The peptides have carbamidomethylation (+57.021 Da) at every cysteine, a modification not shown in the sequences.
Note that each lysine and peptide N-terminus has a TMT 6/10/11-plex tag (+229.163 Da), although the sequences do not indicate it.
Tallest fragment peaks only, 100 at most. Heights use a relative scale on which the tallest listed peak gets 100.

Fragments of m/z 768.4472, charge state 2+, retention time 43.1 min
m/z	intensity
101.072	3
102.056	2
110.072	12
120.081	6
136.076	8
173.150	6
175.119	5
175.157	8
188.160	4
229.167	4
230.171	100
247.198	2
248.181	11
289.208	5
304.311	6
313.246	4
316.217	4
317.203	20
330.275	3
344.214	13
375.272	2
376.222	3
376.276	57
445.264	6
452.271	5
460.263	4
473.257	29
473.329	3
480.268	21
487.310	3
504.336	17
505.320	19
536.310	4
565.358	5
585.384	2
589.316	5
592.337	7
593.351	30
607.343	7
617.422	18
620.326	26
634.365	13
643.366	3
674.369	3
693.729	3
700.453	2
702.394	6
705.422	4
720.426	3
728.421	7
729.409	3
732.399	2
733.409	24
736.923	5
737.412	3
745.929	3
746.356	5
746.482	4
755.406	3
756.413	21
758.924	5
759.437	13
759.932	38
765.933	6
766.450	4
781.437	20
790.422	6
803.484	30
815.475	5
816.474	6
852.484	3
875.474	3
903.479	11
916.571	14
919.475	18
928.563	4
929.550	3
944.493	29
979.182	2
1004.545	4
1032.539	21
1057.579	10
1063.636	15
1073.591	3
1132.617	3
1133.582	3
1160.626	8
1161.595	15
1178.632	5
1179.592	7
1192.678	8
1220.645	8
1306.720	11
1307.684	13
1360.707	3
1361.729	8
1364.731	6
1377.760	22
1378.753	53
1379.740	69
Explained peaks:
  376.28 y1
  504.34 y2
  617.42 y3
  803.48 y5
  916.57 y6
  1063.64 y7
  1192.68 y8
  344.21 b1
  473.26 b2
  620.33 b3
  733.41 b4
  919.48 b6
  1160.63 b8
  487.31 y2-NH3
  316.22 a1
  445.26 a2
  592.34 a3
  1132.62 a8
  759.44 prec-H2O++
  759.93 prec-NH3++
  101.07 immonium Q
  102.06 immonium E
  120.08 immonium F
  230.17 intact tag
Candidate: NEFLGELQK
Confidence: very high
Molecular formula: C64[13C]8H116N14[15N]2O20
Monoisotopic mass: 1534.8761 Da
Mass error: +2.4 ppm
Matched intensity: 41%
Neutral mass: 1534.880 Da
Order not fixed by the main ion series: G5-E6

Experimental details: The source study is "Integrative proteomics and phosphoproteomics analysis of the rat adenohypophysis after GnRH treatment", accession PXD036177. The analysed material came from Rattus norvegicus. Digestion: trypsin. Instrument: Q Exactive HF (fragmentation by HCD).